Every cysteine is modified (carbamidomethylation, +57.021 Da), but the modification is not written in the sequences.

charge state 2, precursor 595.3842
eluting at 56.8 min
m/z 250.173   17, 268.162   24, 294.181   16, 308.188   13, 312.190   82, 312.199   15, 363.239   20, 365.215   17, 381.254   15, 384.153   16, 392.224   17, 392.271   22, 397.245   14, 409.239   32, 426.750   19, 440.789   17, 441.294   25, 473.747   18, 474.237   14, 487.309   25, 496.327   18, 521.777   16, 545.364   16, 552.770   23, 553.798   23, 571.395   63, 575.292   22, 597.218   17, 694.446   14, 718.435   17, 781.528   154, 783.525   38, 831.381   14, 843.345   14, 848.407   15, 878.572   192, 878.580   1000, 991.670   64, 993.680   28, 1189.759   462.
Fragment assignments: y5 571.395; y7 +PI 781.528; y8 +P 878.580; y9 +L 991.670; b3 +TPL 312.190; b4 +P 409.239; b3-H2O 294.181; precursor 1189.759
Matches:
1. TPLPPIVAILR, fairly confident, 90%
Elemental formula: C57H100N14O13
Monoisotopic mass: 1188.7594 Da
Species: Caulobacter vibrioides
Precursor neutral mass: 1188.754 Da
Residues whose order the peaks leave open: T1-P2, P5-I6, V7-R11

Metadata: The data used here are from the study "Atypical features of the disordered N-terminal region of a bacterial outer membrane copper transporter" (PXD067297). The sample originates from Caulobacter vibrioides NA1000. Experimental condition: strain: NA1000; medium: PYE. Proteolysis was carried out with trypsin. The data come from timsTOF Pro.